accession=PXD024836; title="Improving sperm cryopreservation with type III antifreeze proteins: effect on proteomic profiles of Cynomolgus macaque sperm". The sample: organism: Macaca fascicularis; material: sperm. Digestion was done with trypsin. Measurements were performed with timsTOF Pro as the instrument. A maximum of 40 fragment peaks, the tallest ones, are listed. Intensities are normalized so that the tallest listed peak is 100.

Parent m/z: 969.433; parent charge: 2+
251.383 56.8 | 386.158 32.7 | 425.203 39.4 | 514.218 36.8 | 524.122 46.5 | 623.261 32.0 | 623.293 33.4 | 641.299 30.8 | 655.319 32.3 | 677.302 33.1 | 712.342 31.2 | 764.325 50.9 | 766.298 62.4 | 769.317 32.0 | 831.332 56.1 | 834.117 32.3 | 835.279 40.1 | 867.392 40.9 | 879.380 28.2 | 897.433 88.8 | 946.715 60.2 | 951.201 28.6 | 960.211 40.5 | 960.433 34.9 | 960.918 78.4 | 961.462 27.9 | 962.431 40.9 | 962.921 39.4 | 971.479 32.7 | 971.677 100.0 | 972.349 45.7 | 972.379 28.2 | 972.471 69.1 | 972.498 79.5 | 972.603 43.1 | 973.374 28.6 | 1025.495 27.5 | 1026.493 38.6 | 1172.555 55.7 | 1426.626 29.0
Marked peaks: b4 (386.158); y3 (425.203); b5 (514.218); y5-NH3 (623.261); y11++ (655.319); b7 (766.298); y15-H2O++ (867.392); y8 (897.433); parent-H2O++ (960.433); parent-NH3++ (960.918); y9 (1025.495); y10 (1172.555)
Match: GEQAQDHFQSVASQSYR (90%)
PTMs: none
Molecular formula: C81H120N26O30
Calculated mass: 1936.8664 Da
Share of listed intensity explained: 32%
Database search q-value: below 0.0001
Observed mass: 1936.851 Da